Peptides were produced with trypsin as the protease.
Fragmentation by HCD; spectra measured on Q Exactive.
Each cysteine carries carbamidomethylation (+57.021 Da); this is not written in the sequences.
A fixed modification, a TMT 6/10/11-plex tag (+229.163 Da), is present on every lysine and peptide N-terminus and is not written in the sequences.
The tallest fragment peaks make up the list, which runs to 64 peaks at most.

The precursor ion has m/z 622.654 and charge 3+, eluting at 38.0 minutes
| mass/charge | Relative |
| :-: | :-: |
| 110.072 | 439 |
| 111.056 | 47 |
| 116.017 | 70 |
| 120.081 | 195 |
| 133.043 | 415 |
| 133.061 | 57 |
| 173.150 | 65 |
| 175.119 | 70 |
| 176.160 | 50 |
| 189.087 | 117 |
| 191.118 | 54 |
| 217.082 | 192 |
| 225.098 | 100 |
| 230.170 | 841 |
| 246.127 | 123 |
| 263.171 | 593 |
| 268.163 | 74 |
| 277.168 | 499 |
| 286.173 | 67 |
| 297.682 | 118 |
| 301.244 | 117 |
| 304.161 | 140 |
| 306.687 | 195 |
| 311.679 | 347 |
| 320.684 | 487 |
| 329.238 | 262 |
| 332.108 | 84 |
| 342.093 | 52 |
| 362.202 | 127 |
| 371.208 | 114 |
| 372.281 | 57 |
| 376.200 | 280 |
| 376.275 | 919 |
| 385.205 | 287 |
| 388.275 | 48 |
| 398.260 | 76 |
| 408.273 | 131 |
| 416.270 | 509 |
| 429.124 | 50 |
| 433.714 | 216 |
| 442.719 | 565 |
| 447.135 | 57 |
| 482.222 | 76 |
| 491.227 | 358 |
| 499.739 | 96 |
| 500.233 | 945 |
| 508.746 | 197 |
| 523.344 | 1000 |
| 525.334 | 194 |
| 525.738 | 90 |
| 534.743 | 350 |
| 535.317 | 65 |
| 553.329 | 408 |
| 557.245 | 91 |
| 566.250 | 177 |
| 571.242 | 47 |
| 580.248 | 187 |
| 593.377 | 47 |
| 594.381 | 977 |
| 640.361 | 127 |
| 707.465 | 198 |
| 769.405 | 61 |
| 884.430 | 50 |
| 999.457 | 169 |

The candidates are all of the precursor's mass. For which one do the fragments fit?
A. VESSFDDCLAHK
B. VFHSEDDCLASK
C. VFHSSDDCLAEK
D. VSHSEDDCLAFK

Final answer: D, VSHSEDDCLAFK.

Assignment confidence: 99%
Annotated peaks: imm(H) 110.072, imm(F) 120.081, imm(C(cam)) 133.043, internal SE-CO 189.087, internal SE 217.082, internal SH 225.098, intact tag 230.170, b3-H2O^2+ 268.163, b3^2+ 277.168, a1 301.244, b4-H2O^2+ 311.679, b4^2+ 320.684, b1 329.238, internal SED 332.108, b5-H2O^2+ 376.200, y1 376.275, b5^2+ 385.205, a2 388.275, b2-H2O 398.260, b2 416.270, b6-H2O^2+ 433.714, b6^2+ 442.719, internal SEDD 447.135, b7-H2O^2+ 491.227, b7^2+ 500.233, y2 523.344, a3 525.334, b3-H2O 535.317, b3 553.329, b8-H2O^2+ 571.242, b8^2+ 580.248, y3 594.381, b4 640.361, y4 707.465, b5 769.405, b6 884.430, b7 999.457